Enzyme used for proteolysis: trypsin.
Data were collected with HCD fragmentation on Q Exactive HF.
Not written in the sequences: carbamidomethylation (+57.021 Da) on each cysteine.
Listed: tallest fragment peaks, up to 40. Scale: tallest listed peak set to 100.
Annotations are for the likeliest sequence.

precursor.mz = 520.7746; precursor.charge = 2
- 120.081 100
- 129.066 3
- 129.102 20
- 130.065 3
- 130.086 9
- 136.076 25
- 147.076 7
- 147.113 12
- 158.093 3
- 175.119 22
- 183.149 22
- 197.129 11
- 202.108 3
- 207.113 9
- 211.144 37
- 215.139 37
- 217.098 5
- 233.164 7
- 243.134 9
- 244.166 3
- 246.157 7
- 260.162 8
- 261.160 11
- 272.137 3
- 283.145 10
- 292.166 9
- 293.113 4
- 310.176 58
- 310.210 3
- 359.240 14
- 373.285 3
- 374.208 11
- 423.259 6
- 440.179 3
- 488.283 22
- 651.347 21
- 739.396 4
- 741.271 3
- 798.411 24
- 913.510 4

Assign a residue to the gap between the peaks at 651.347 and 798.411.
The difference is 147.064, which corresponds to phenylalanine (F), residue mass 147.068.

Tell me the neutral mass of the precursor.
The expression (m/z − 1.00728) × 2 evaluates to 1039.535 Da.

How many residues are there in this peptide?
8 residues.

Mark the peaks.
imm. F at 120.081, imm. Y at 136.076, y1-NH3 at 158.093, y1 at 175.119, a2 at 215.139, int IF-CO at 233.164, b2 at 243.134, y2 at 246.157, int IF at 261.160, int YE at 293.113, y3 at 359.240, int FYE at 440.179, y4 at 488.283, y5 at 651.347, y6 at 798.411

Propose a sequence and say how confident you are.
EIFYEIAR (0.99)

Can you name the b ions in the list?
b2.